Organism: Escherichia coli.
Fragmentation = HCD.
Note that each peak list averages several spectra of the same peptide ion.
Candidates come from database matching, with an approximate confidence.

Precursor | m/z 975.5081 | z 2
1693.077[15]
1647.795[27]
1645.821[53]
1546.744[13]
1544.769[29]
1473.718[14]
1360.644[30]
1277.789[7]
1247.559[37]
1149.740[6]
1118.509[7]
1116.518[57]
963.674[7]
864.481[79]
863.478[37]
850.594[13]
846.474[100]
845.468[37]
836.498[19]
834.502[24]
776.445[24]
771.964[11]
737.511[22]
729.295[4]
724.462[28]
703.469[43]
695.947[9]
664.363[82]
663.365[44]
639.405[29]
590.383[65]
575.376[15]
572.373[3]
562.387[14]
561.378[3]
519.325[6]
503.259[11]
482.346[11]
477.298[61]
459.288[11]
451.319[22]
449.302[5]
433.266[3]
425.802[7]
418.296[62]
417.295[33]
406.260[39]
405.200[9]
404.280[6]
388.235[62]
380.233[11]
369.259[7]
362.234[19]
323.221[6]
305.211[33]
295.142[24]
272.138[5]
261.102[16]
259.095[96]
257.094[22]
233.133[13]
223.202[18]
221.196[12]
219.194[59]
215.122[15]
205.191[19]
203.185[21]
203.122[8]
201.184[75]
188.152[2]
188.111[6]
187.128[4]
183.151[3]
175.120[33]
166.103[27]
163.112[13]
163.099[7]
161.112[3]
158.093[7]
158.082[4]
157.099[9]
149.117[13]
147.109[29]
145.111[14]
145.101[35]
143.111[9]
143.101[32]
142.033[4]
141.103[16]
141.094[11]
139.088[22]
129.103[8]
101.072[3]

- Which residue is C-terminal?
  Arginine, i.e. R.

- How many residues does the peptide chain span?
  14 residues.

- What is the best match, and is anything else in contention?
  1. (+304.21)-TALIMPIC(+57.02)NEDVNR - confident

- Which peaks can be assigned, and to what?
  158.093,y1-NH3
175.120,y1
272.138,y2-NH3
305.211,tag ion
388.235,y3
406.260,b1
449.302,a2
459.288,b2-H2O
477.298,b2
503.259,y4
562.387,a3
572.373,b3-H2O
590.383,b3
703.469,b4
729.295,PIC(+57.02)NED internal
834.502,b5
1116.518,y9
1247.559,y10
1360.644,y11
1473.718,y12
1544.769,y13

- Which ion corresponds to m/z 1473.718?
  Peak m/z 1473.718 -> y12: the last 12 residues (LIMPICNEDVNR), charge 1+.

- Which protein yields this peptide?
  Glucans biosynthesis glucosyltransferase H (mdoH, P62517), residues 244 to 257.

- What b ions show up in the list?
  b1, b2, b3, b4 and b5.

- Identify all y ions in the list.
  y1, y3, y4, y9, y10, y11, y12 and y13.